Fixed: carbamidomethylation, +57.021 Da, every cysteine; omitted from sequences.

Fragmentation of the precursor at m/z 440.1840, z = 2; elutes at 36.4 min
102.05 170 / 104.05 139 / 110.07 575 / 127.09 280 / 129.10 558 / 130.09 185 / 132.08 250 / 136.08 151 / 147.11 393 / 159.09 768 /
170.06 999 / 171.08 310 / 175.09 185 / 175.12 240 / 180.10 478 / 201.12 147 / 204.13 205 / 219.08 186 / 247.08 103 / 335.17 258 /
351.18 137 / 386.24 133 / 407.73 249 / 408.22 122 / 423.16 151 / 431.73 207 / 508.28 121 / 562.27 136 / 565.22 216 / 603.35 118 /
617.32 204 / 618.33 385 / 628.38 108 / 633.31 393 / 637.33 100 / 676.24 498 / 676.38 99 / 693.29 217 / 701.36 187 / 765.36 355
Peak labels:
147.11,y1
204.13,y2
335.17,y3
565.22,y5
693.29,y6
676.24,b5
129.10,y1-18
130.09,y1-17
104.05,imm(M)
159.09,imm(W)
Putative peptide: WQDDMGK, very strong, 99%
Monoisotopic mass: 878.3593 Da; Share of listed intensity explained: 32%; Backbone bonds with an ion: 5 of 6; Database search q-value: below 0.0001; Protein: Large ribosomal subunit protein uL3 (Rpl3, A0A8C2MUL9); Observed mass: 878.353 Da

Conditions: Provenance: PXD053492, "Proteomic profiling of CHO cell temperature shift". Species sampled: Cricetulus griseus. Sample details: strain: CHO-K1 (monoclonal antibody producing); material: cells; medium: SFM-II; treatment: temperature shift to 31 °C. Protease: trypsin. Mass spectrometer: Orbitrap Eclipse. Fragmentation method: HCD.